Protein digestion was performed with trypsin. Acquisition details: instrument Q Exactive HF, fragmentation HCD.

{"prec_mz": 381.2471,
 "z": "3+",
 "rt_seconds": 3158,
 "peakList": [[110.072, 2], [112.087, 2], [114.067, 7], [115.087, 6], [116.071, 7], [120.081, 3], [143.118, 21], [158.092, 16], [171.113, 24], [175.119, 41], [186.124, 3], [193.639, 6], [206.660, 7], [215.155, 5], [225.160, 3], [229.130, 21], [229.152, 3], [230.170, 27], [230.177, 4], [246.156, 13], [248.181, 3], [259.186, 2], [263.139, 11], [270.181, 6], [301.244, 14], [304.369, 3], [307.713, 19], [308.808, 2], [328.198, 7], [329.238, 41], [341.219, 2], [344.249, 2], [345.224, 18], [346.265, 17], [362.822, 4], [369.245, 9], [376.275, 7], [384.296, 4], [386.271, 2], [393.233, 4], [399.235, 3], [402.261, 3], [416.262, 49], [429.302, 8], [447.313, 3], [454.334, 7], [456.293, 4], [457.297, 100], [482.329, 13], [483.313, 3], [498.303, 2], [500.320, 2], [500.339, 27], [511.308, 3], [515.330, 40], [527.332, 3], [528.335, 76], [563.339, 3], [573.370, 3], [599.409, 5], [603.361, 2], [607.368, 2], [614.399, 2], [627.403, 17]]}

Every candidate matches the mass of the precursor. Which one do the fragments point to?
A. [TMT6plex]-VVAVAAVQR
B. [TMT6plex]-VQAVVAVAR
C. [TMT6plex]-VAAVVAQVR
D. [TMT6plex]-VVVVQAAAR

B, that is, [TMT6plex]-VQAVVAVAR. b and y ions matched in the spectrum: 2 for A, 10 for B, 2 for C and 3 for D.

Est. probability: 0.99
Annotated peaks: 112.087 [immonium R-NH3] | 143.118 [internal AV-CO] | 158.092 [y1-NH3] | 171.113 [internal AV] | 175.119 [y1] | 229.130 [y2-NH3] | 229.152 [y7^3] | 230.170 [whole tag] | 246.156 [y2] | 270.181 [internal AVV] | 301.244 [a1] | 328.198 [y3-NH3] | 329.238 [b1] | 341.219 [internal AVVA] | 345.224 [y3] | 399.235 [y4-NH3] | 416.262 [y4] | 429.302 [a2] | 457.297 [b2] | 498.303 [y5-NH3] | 500.339 [a3] | 511.308 [b3-NH3] | 515.330 [y5] | 528.335 [b3] | 599.409 [a4] | 614.399 [y6] | 627.403 [b4]